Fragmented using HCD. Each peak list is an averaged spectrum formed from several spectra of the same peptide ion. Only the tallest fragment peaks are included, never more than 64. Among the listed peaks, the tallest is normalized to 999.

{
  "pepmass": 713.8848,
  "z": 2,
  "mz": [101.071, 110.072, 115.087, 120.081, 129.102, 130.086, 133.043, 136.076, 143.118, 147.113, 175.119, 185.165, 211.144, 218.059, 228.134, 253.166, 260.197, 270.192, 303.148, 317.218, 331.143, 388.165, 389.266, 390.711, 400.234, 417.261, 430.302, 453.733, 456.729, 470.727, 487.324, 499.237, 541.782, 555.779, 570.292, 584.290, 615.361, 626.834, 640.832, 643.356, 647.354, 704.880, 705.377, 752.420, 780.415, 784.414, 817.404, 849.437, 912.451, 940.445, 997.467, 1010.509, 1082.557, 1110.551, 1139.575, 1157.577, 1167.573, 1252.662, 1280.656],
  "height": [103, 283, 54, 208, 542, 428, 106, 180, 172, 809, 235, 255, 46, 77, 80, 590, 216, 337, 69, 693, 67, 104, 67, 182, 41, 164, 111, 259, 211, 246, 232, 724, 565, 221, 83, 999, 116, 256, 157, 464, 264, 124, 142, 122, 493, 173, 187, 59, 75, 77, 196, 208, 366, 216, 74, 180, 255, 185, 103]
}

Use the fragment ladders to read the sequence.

Precursor neutral mass is 1425.755 Da (m/z 713.8848, charge state 2+).

y ladder from the C-terminus, baseline water + proton = 19.018:
y1 147.113: +128.095 = K
y2 260.197: +113.084 = L/I
y3 317.218: +57.021 = G
y4 430.302: +113.084 = L/I
y5 487.324: +57.022 = G
y? 647.354: +160.030 = a gap, perhaps C + G
y? 784.414: +137.060 = H
y? 1010.509: +226.095 = a gap, perhaps E + P
y? 1157.577: +147.068 = F
What is left from the last y ion to MH+: 269.19 = a gap, perhaps L/I + R

b ladder, read from the N-terminal end, beginning with a proton (1.007):
b2 270.192: +269.185 = a gap, perhaps L/I + R
b3 417.261: +147.069 = F
b5 643.356: +226.095 = a gap, perhaps E + P
b6 780.415: +137.059 = H
b? 940.445: +160.030 = a gap, perhaps C + G
b? 997.467: +57.022 = G
b? 1110.551: +113.084 = L/I
b? 1167.573: +57.022 = G
b? 1280.656: +113.083 = L/I
Beyond the last b ion, up to the whole peptide (MH+, less water): 128.10 = K

So far the sequence reads [269.185 Da]F[226.095 Da]H[160.030 Da]GLGLK, with masses in place of the unread parts. L = Leu or Ile.

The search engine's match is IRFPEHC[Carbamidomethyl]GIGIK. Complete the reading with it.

IR accounts for the 269.185 gap (calc. 269.185).
PE accounts for the 226.095 gap (calc. 226.095).
C[Carbamidomethyl] accounts for the 160.030 gap (calc. 160.031).
Calculated mass 1425.755 Da; observed 1425.755 Da.

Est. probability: 0.99
Fragment ions: [(584.290, "b_10 2+"), (147.113, "y_1"), (499.237, "b_8 2+"), (317.218, "y_3"), (253.166, "b_2-NH3"), (129.102, "y_1-H2O"), (780.415, "b_6"), (643.356, "b_5"), (130.086, "y_1-NH3"), (1082.557, "a_9"), (270.192, "b_2"), (110.072, "imm(H)"), (647.354, "y_6"), (1167.573, "b_10"), (470.727, "b_7 2+"), (487.324, "y_5"), (555.779, "b_9 2+"), (260.197, "y_2"), (1110.551, "b_9"), (120.081, "imm(F)"), (1010.509, "y_9"), (997.467, "b_8"), (1252.662, "a_11"), (390.711, "b_6 2+"), (1157.577, "y_10"), (784.414, "y_7"), (417.261, "b_3"), (640.832, "b_11 2+"), (705.377, "p-NH3 2+"), (704.880, "p-H2O 2+"), (752.420, "a_6"), (615.361, "a_5"), (430.302, "y_4"), (133.043, "imm(C(cam))"), (388.165, "int(C[Carbamidomethyl]GIG)"), (1280.656, "b_11"), (570.292, "y_10-H2O 2+"), (228.134, "int(GIG)"), (218.059, "int(C[Carbamidomethyl]G)"), (940.445, "b_7"), (912.451, "a_7"), (1139.575, "y_10-H2O"), (389.266, "a_3"), (331.143, "int(C[Carbamidomethyl]GI)"), (400.234, "b_3-NH3")]